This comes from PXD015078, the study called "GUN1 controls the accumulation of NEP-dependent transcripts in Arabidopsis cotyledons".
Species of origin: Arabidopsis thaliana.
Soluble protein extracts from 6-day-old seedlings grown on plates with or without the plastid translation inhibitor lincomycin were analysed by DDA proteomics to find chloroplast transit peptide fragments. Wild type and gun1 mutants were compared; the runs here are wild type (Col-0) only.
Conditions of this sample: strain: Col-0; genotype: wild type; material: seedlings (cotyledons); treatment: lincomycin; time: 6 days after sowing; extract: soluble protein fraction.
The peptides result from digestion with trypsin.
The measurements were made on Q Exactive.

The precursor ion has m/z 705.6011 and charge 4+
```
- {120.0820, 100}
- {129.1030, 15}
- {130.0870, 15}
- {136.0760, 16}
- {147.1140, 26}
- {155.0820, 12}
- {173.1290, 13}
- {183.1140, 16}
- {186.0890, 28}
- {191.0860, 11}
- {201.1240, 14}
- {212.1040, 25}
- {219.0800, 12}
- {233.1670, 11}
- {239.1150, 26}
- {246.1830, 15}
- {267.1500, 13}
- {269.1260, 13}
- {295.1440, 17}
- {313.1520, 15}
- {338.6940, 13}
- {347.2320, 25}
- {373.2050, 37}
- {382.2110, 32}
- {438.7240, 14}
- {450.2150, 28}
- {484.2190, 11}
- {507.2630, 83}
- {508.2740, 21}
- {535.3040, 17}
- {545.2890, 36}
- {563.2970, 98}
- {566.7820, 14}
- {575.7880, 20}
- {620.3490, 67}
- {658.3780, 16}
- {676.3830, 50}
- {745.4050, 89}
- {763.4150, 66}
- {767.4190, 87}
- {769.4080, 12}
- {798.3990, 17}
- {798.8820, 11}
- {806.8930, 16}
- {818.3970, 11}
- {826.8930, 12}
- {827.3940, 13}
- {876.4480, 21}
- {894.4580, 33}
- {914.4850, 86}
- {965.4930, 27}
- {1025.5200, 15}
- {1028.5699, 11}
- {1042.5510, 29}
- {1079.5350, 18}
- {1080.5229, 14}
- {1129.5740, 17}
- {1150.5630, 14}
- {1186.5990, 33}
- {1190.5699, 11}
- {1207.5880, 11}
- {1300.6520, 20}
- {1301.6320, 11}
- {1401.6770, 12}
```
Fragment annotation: 147.11 = y1 +K; 246.18 = y2 +V; 347.23 = y3 +T; 507.26 = y4 +C(cam); 620.35 = y5 +I; 767.42 = y6 +F; 914.49 = y7 +F; 1042.55 = y8 +Q; 1129.57 = y9 +S; 1186.60 = y10 +G; 1300.65 = y11 +N; 1401.68 = y12 +T; 806.89 = y14^2 +PN; 239.12 = b2 +HT; 450.22 = b5 +GPG; 563.30 = b6 +I; 676.38 = b7 +L; 338.69 = b7^2; 763.42 = b8 +S; 382.21 = b8^2; 894.46 = b9 +M; 965.49 = b10 +A; 1079.54 = b11 +N; 1150.56 = b12 +A; 575.79 = b12^2; 1207.59 = b13 +G; 129.10 = y1-H2O; 130.09 = y1-NH3; 1025.52 = y8-NH3; 826.89 = y15-NH3^2; 545.29 = b6-H2O; 658.38 = b7-H2O; 745.41 = b8-H2O; 373.21 = b8-H2O^2; 876.45 = b9-H2O; 438.72 = b9-H2O^2; 566.78 = b12-H2O^2; 1190.57 = b13-NH3; 535.30 = a6; 155.08 = internal-GP; 173.13 = internal-LS-CO; 183.11 = internal-LS-H2O; 186.09 = internal-AN; 191.09 = internal-SM-CO; 201.12 = internal-LS; 212.10 = internal-PN; 219.08 = internal-SM; 267.15 = internal-FF-CO; 269.13 = internal-GPN; 295.14 = internal-FF; 313.15 = internal-PNT; 484.22 = internal-PNTNG; 120.08 = imm(F); 827.39 = y15-NH3^2 13C
Best match: HTGPGILSMANAGPNTNGSQFFIC(cam)TVK
Assignment confidence: 0.99
Chemical formula: C122H191N35O38S2 | Monoisotopic mass: 2818.3531 Da | Error: +7.9 ppm | Share of listed intensity explained: 92% | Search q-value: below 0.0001